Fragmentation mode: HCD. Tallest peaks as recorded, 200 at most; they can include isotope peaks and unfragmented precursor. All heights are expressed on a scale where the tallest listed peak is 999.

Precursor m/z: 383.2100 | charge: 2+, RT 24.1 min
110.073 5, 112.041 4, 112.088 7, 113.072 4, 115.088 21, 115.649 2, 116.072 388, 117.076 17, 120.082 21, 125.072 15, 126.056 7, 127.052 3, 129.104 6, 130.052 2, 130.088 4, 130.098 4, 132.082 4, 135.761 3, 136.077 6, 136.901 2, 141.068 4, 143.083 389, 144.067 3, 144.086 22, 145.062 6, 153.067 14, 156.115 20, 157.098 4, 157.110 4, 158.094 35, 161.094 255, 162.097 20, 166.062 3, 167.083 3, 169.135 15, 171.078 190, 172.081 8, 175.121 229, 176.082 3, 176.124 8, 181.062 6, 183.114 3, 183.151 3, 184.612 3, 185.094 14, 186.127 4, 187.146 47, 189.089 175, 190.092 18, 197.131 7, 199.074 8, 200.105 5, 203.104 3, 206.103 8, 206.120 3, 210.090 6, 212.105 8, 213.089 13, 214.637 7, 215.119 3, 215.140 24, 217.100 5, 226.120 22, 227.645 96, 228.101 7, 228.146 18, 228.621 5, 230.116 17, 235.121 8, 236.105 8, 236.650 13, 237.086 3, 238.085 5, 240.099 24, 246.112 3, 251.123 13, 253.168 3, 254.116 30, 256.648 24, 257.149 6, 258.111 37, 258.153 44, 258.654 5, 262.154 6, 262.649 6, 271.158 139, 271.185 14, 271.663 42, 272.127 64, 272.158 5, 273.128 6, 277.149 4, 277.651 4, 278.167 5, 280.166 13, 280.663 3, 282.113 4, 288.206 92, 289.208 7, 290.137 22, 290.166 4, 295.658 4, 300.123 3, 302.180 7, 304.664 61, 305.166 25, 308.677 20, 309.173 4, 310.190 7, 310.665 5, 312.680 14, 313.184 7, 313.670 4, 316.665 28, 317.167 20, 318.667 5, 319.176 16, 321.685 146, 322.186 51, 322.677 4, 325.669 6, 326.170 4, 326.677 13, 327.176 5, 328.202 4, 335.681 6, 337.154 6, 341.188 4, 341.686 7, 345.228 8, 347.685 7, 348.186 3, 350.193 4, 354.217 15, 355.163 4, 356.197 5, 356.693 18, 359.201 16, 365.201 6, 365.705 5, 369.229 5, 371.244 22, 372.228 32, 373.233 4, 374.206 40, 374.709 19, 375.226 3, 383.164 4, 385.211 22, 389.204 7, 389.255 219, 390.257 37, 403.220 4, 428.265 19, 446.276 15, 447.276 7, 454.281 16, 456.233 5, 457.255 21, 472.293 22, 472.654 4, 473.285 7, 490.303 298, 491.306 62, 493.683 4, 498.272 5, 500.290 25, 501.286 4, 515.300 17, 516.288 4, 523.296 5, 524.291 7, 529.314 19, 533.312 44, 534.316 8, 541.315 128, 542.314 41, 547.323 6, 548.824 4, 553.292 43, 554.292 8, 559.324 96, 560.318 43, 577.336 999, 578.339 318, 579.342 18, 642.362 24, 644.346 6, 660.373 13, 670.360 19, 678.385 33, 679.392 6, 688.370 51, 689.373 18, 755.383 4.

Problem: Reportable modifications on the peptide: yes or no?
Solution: No reportable modification.

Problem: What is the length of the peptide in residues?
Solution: Residues: 7.

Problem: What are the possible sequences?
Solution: STSTTIR
Posterior probability: 0.90
Other possibilities: -

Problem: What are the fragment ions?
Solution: 175.121: y1, 288.206: y2, 389.255: y3, 490.303: y4, 577.336: y5, 678.385: y6, 189.089: b2, 157.110: y1-H2O, 158.094: y1-NH3, 371.244: y3-H2O, 372.228: y3-NH3, 472.293: y4-H2O, 236.650: y4-H2O(2+), 559.324: y5-H2O, 280.166: y5-H2O(2+), 660.373: y6-H2O, 171.078: b2-H2O, 258.111: b3-H2O, 161.094: a2, 374.206: parent-H2O(2+), 185.094: internal TT-H2O, 187.146: internal TI-CO, 197.131: internal TI-H2O, 203.104: internal TT, 215.140: internal TI, 272.127: internal TST-H2O, 290.137: internal TST, 403.220: internal STTI, 112.088: imm. R-NH3, 162.097: a2 M+1, 172.081: b2-H2O M+1, 176.124: y1 M+1, 190.092: b2 M+1, 273.128: internal TST-H2O M+1, 289.208: y2 M+1, 373.233: y3-NH3 M+1, 374.709: parent-H2O(2+) M+1, 390.257: y3 M+1, 491.306: y4 M+1, 578.339: y5 M+1, 579.342: y5 M+2, 679.392: y6 M+1

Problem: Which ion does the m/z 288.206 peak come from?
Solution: Ion: y2. m/z: 288.206. Corresponds to the last 2 residues (IR), charge 1+.

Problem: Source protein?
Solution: Keratin, type II cytoskeletal 6A (KRT6A, P02538), residues 3 to 9; the same sequence is also encoded elsewhere (other genes: 2).

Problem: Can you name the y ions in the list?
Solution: y1, y2, y3, y4, y5 and y6.

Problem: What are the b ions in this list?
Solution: b2.